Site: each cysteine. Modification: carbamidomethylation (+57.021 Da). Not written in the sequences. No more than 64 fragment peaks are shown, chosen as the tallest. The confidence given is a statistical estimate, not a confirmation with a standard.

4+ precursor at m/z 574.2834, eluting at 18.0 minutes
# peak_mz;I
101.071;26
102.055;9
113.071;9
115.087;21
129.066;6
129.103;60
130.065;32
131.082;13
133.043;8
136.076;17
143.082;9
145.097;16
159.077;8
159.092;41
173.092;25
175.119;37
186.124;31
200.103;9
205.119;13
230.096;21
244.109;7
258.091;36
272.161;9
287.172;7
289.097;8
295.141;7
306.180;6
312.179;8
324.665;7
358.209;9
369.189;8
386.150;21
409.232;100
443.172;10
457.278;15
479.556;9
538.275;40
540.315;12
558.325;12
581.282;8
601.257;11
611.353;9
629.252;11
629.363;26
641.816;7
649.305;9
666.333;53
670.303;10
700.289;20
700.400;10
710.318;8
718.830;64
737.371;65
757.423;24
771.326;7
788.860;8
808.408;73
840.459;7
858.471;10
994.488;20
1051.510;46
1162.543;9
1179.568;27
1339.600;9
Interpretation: GKTAVTAAGTPCQGWAAQEPHR - 0.99
Elemental formula: C97H152N32O31S; Intensity explained: 89%; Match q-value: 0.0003; Protein match: Plasminogen (Plg, P20918); Residues: 491-512; Taxon: Mus musculus; Order taken from the database: G1-K2
Assigned peaks:
m/z 101.071: imm. Q
m/z 102.055: imm. E
m/z 115.087: internal-AA-CO
m/z 129.066: internal-AG
m/z 131.082: internal-GT-CO
m/z 133.043: imm. C(cam)
m/z 143.082: internal-AA
m/z 145.097: internal-TA-CO
m/z 159.077: internal-GT
m/z 159.092: imm. W
m/z 173.092: internal-TA
m/z 175.119: y1
m/z 186.124: b2
m/z 200.103: internal-AQ
m/z 205.119: y3^2+
m/z 230.096: internal-PC-CO
m/z 244.109: internal-GW
m/z 258.091: internal-PC
m/z 272.161: internal-TAV
m/z 287.172: b3
m/z 289.097: internal-CQ
m/z 306.180: b7-H2O^2+
m/z 312.179: y2
m/z 324.665: y5-H2O^2+
m/z 358.209: b4
m/z 369.189: y6^2+
m/z 386.150: internal-PCQ
m/z 409.232: y3
m/z 443.172: internal-PCQG
m/z 457.278: b5
m/z 479.556: y12^3+
m/z 538.275: y4
m/z 540.315: b6-H2O
m/z 558.325: b6
m/z 581.282: y10-H2O^2+
m/z 611.353: b7-H2O
m/z 629.252: internal-PCQGW
m/z 629.363: b7
m/z 641.816: b14-H2O^2+
m/z 649.305: y5-NH3
m/z 666.333: y5
m/z 670.303: y11^2+
m/z 700.289: internal-PCQGWA
m/z 700.400: b8
m/z 710.318: y12-NH3^2+
m/z 718.830: y12^2+
m/z 737.371: y6
m/z 757.423: b9
m/z 788.860: y14-H2O^2+
m/z 808.408: y7
m/z 840.459: b10-H2O
m/z 858.471: b10
m/z 994.488: y8
m/z 1051.510: y9
m/z 1162.543: y10-NH3
m/z 1179.568: y10
m/z 1339.600: y11

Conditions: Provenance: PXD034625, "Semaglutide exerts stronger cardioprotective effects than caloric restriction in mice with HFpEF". The sample was taken from Mus musculus. Recorded for this sample: material: blood plasma. Proteins were subjected to digestion with trypsin. For these spectra the fragmentation method was HCD.